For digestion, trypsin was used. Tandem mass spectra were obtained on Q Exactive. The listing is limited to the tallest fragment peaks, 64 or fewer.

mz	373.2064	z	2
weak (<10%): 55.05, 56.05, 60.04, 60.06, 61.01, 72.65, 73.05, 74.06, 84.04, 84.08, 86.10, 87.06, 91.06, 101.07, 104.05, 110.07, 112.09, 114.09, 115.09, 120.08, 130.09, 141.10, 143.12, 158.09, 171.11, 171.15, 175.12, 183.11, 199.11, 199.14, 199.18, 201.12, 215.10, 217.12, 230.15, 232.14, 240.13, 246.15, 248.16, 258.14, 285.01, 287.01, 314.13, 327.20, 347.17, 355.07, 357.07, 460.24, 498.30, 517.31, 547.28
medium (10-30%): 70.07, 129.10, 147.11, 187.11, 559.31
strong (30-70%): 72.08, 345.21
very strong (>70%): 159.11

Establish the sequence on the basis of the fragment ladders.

In neutral form, the 2+ precursor at m/z 373.2064 has a mass of 744.398 Da.

y-ion ladder, read starting at the C-terminus, from H2O plus a proton (19.018):
y1 147.11: +128.09 = K
y2 248.16: +101.05 = T
y3 345.21: +97.05 = P
y4 460.24: +115.03 = D
y5 559.31: +99.07 = V
Delta mass, final y ion to intact peptide (MH+): 186.10 = perhaps W, or S + V (order unknown)

Sequence with mass gaps: [186.10 Da]VDPTK.

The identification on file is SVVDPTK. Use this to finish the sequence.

186.10 = SV (calculated 186.100)
Whole peptide: calculated 744.402 Da, measured 744.398.

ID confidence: secure, 99%
Annotation:
a2 159.11
y3 345.21
immonium V 72.08
b2 187.11
immonium P 70.07
y5 559.31
y1 147.11
y1-H2O 129.10
int PT 199.11
int VV-CO 171.15
y2 248.16
a1 60.04
y4 460.24
y3-H2O 327.20
immonium K-NH3 84.08
y1-NH3 130.09
int PT-CO 171.11
int VV 199.14
y2-H2O 230.15
immonium T 74.06
int VD 215.10
int DPT 314.13